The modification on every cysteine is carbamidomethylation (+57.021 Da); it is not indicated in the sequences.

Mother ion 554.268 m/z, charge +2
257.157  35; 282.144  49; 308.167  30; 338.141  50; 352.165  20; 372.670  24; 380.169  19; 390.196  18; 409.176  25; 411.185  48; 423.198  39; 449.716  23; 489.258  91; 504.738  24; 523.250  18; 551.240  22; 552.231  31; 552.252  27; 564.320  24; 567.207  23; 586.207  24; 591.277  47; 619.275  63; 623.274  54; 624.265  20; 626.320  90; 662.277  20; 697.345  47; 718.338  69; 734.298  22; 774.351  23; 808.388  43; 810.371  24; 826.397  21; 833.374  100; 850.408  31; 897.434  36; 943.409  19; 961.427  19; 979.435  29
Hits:
1. [-18.0106]-EVAEAHVDQK (confidence 0.75)
2. other (confidence 0.25)
Observed mass: 1106.521 Da
Fragment ions:
y3 390.196
y4 489.258
y5 626.320
y6 697.345
y7 826.397
y8 897.434
b3 282.144
b4 411.185
b6 619.275
b7 718.338
b8 833.374
b9 961.427
y2-H2O 257.157
y7-H2O 808.388
b9-H2O 943.409
internal AHV 308.167
internal EAH 338.141
internal AEAH 409.176

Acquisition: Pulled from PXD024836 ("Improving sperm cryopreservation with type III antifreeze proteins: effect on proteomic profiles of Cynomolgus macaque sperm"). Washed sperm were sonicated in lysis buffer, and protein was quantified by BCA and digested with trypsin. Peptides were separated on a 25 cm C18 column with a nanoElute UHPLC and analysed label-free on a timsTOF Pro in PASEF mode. Sample conditions: organism: Macaca fascicularis; material: sperm. Digestion: trypsin. Acquisition instrument: timsTOF Pro.